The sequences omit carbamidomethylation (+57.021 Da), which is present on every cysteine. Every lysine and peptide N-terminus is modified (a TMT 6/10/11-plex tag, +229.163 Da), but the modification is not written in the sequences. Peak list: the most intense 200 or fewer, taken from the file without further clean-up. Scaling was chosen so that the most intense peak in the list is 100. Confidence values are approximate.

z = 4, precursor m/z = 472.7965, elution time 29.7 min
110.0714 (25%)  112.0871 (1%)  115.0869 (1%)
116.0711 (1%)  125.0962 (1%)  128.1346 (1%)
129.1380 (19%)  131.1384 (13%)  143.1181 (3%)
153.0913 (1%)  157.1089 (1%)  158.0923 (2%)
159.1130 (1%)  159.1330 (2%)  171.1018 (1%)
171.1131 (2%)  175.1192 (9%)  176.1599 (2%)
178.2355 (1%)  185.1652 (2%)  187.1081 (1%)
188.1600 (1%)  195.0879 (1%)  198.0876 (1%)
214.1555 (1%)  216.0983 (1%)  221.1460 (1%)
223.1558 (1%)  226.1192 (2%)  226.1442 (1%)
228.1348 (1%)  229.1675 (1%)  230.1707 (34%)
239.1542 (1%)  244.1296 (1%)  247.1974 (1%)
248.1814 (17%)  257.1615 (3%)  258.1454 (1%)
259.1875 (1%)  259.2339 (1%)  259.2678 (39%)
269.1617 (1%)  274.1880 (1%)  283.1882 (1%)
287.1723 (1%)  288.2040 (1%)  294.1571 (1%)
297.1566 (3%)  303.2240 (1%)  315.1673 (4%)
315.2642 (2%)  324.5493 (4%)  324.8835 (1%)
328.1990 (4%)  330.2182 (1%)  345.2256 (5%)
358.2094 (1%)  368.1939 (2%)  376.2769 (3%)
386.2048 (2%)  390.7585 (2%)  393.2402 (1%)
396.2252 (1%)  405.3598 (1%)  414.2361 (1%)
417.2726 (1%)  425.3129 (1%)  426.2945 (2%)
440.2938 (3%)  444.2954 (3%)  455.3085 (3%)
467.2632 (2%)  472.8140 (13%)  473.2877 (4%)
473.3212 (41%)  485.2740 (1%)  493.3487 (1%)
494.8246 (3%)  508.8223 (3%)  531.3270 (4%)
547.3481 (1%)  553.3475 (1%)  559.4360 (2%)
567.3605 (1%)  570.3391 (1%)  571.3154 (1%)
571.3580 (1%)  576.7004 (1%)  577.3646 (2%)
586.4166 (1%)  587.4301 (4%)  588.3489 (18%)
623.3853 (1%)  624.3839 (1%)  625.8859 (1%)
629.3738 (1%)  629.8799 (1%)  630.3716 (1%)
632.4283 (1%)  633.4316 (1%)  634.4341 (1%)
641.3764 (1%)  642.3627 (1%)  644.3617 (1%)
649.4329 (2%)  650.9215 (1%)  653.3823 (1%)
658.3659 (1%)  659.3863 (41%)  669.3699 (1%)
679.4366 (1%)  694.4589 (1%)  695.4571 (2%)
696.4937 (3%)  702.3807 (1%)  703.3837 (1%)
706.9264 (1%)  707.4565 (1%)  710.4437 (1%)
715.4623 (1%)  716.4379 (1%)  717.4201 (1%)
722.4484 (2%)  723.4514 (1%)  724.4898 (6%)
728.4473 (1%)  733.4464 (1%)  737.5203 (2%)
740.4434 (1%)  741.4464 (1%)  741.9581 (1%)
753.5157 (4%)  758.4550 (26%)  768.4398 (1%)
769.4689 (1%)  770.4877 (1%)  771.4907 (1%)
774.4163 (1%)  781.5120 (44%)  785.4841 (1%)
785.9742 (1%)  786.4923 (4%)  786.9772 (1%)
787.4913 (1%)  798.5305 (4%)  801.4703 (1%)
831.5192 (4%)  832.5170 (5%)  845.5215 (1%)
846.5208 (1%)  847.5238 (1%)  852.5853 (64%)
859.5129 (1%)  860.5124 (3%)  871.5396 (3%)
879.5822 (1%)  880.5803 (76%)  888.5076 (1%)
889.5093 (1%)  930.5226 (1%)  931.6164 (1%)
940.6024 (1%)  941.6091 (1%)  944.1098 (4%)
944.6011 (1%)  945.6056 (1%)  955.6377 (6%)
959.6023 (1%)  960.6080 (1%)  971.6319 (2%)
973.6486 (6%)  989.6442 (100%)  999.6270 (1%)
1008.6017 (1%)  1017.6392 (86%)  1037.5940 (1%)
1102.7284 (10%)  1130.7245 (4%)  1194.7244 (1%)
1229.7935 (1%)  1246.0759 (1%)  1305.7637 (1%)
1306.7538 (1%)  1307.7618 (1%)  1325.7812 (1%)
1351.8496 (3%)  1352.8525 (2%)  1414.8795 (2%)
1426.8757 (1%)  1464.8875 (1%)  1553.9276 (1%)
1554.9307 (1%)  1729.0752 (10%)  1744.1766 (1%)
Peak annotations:
175.1192 → y1 +R
274.1880 → y2 +V
345.2256 → y3 +A
444.2954 → y4 +V
531.3270 → y5 +S
588.3489 → y6 +G
659.3863 → y7 +A
758.4550 → y8 +V
871.5396 → y9 +I
1008.6017 → y10 +H
587.4301 → b1 +K
724.4898 → b2 +H
781.5120 → b3 +G
880.5803 → b4 +V
1017.6392 → b5 +H
1130.7245 → b6 +I
1229.7935 → b7 +V
650.9215 → b8²⁺ +A
679.4366 → b9²⁺ +G
157.1089 → y1-H2O
158.0923 → y1-NH3
257.1615 → y2-NH3
328.1990 → y3-NH3
570.3391 → y6-H2O
641.3764 → y7-H2O
642.3627 → y7-NH3
740.4434 → y8-H2O
707.4565 → b2-NH3
999.6270 → b5-H2O
1426.8757 → b10-H2O
559.4360 → a1
696.4937 → a2
753.5157 → a3
852.5853 → a4
989.6442 → a5
1102.7284 → a6
143.1181 → internal-VA-CO
159.1130 → internal-SV-CO
171.1131 → internal-VA
187.1081 → internal-SV
195.0879 → internal-HG
198.0876 → internal-AGS-H2O
216.0983 → internal-AGS
226.1192 → internal-GSV-H2O
228.1348 → internal-VAG
244.1296 → internal-GSV
258.1454 → internal-SVA
294.1571 → internal-HGV
315.1673 → internal-VAGS
110.0714 → imm. H
112.0871 → imm. R-NH3
230.1707 → cleaved tag
128.1346 → reporter
129.1380 → reporter
131.1384 → reporter
741.4464 → y8-H2O 13C
Candidates, best first:
  KHGVHIVAGSVAVR: 99%
Modified residues: only the fixed ones; Formula: C79[13C]8H148N24[15N]2O20; Calculated mass: 1887.1572 Da; Precursor error: -0.2 ppm; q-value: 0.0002; Protein match: 2-oxoglutaramate amidase (mtnU, O31664); Location: 74-87; Observed mass: 1887.157 Da

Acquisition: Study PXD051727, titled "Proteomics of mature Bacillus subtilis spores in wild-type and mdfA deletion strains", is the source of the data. The sample originates from Bacillus subtilis PY79. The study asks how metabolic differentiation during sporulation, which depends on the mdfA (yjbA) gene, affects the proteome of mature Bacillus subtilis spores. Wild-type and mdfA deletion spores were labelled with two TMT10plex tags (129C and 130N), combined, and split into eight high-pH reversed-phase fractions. Sample conditions: strain: PY79; material: mature spores; extract: high pH reversed-phase peptide fraction; fraction: 8. Cleavage enzyme: trypsin. Mass spectrometer used: Orbitrap Fusion.